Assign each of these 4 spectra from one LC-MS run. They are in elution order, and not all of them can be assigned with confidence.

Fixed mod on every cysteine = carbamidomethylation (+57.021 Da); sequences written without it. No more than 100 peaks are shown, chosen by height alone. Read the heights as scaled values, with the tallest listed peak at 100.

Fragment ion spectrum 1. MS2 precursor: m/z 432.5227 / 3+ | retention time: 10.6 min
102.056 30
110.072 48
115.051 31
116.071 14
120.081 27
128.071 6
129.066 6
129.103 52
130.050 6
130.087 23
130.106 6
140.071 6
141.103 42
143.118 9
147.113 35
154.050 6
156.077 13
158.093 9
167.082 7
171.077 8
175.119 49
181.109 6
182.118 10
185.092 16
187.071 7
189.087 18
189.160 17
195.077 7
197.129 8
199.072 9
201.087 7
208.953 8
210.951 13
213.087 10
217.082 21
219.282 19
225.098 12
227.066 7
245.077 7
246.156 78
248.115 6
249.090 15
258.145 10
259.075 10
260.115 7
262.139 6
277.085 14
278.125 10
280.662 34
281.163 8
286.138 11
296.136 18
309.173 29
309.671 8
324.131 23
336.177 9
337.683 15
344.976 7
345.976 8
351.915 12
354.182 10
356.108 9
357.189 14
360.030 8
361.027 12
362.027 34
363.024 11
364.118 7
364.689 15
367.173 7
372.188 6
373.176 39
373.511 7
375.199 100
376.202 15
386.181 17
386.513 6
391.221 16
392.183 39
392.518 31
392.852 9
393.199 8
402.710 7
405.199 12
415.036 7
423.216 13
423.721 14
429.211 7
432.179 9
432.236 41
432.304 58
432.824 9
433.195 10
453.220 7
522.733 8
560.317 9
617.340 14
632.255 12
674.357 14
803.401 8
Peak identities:
175.119 → y1 +R
246.156 → y2 +A
375.199 → y3 +E
617.340 → y4 +K(+114.04)
309.173 → y4^2
674.357 → y5 +G
337.683 → y5^2
803.401 → y6 +E
277.085 → b2 +M(+15.99)E
364.118 → b3 +S
158.093 → y1-NH3
357.189 → y3-H2O
393.199 → y6-H2O^2
213.087 → b2-CH4SO
259.075 → b2-H2O
249.090 → a2
429.211 → int(EGK(+114.04))
102.056 → immonium E
376.202 → y3 iso1
Possible peptides: {"M(+15.99)ESEEGK(+114.04)EAR": 0.99}

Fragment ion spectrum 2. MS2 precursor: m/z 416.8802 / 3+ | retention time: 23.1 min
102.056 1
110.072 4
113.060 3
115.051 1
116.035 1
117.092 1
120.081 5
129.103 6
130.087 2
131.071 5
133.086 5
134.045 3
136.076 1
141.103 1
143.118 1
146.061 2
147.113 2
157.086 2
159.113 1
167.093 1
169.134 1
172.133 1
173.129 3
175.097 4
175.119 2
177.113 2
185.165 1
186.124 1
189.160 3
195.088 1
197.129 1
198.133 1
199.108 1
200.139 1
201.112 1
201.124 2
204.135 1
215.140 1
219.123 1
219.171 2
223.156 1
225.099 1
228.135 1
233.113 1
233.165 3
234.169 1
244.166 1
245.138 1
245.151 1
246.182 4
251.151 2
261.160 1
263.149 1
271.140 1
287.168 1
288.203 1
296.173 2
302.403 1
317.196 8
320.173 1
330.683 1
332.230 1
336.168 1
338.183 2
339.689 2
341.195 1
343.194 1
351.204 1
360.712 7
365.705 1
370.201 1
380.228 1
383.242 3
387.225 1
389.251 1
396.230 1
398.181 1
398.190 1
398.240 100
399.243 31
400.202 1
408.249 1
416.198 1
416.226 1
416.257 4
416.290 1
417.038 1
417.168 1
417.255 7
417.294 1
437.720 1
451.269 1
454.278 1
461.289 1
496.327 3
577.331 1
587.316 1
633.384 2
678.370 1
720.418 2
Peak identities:
147.113 → y1 +K
389.251 → y2 +K(+114.04)
437.720 → y7^2
261.160 → b2 +FL
129.103 → y1-H2O
130.087 → y1-NH3
587.316 → y4-H2O
233.165 → a2
102.056 → immonium E
120.081 → immonium F
234.169 → a2 iso1
Possible peptides: {"FLNPDGSEK(+114.04)K": 0.60, "other": 0.40}

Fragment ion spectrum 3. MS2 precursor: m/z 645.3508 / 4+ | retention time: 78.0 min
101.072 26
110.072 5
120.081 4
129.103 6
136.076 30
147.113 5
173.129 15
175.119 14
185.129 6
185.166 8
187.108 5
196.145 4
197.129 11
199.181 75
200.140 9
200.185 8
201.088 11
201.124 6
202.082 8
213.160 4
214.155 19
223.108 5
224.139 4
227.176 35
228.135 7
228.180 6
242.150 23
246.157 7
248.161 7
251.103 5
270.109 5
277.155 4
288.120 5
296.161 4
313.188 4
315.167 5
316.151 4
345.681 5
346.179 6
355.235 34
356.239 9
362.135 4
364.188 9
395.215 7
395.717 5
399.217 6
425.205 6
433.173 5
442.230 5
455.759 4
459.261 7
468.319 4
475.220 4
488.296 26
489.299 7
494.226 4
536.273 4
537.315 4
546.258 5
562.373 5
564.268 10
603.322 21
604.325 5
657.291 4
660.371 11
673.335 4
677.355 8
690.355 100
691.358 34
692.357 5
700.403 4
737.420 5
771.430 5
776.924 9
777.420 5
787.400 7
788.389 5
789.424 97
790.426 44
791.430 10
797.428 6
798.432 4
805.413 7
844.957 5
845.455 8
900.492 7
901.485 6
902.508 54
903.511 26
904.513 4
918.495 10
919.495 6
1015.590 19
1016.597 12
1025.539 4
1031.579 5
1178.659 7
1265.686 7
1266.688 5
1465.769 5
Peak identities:
147.113 → y1 +K
248.161 → y2 +T
660.371 → y6
797.428 → y7 +H
399.217 → y7^2
455.759 → y8^2 +L
1025.539 → y9 +D
776.924 → y14^2
201.124 → b2 +IS
315.167 → b3 +N
129.103 → y1-H2O
173.129 → a2
101.072 → immonium Q
110.072 → immonium H
777.420 → y14^2 iso1
798.432 → y7 iso1
Possible peptides: {"ISNLENLK(+114.04)SLDVLDLHGNQITK": 0.90}

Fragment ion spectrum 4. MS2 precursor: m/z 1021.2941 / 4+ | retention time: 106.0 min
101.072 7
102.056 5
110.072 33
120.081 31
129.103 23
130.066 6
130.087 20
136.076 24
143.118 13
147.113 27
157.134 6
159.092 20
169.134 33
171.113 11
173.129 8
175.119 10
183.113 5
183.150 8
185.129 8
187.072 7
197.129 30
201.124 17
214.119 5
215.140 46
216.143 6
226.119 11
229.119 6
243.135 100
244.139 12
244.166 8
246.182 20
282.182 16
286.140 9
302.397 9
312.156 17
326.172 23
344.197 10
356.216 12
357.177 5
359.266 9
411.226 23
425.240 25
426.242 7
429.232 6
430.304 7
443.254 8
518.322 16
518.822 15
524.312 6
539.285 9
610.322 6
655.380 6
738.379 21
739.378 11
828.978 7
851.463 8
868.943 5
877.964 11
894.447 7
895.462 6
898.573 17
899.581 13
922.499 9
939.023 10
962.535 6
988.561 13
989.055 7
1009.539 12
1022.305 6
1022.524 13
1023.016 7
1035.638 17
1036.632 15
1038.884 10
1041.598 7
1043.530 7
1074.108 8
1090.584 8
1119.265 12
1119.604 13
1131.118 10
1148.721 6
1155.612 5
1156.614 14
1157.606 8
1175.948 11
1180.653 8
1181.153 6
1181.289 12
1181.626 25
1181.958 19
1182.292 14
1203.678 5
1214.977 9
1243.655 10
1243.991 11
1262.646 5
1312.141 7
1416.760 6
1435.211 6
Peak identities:
147.113 → y1 +K
246.182 → y2 +V
359.266 → y3 +L
430.304 → y4 +A
898.573 → y10
1035.638 → y11 +H
518.322 → y11^2
1148.721 → y12 +L
243.135 → b2 +IE
356.216 → b3 +L
443.254 → b4 +S
129.103 → y1-H2O
130.087 → y1-NH3
425.240 → b4-H2O
524.312 → b5-H2O
215.140 → a2
286.140 → int(AVD)
357.177 → int(AVDA)
102.056 → immonium E
110.072 → immonium H
159.092 → immonium W
216.143 → a2 iso1
244.139 → b2 iso1
426.242 → b4-H2O iso1
518.822 → y11^2 iso1
899.581 → y10 iso1
1036.632 → y11 iso1
Possible peptides: {"IELSVWK(+114.04)DDLTTHAVDAVVNAANEDLLHGGGLALALVK": 0.90}

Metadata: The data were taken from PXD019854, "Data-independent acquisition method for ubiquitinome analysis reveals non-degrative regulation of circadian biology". The sample material stems from Homo sapiens. Recorded for this sample: strain: U2OS; material: cells; treatment: MG132 (proteasome inhibitor); dose: 10 µM; time: 4 h; medium: DMEM with 10% fetal bovine serum; extract: diGly (K-ε-GG) antibody enrichment; fraction: pool P1. Digest: trypsin. Which instrument and fragmentation? Q Exactive and HCD.